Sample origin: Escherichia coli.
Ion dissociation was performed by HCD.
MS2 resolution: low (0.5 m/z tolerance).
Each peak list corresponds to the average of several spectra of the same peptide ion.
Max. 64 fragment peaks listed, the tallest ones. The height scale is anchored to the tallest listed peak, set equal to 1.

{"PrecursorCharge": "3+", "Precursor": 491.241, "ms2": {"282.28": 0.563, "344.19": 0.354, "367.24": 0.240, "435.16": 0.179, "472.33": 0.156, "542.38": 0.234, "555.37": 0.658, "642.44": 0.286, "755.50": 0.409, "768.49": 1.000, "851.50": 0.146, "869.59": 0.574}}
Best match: YC(+57.02)MAQNYLPAIK, possible, 60%
What each peak is: 768.49: b6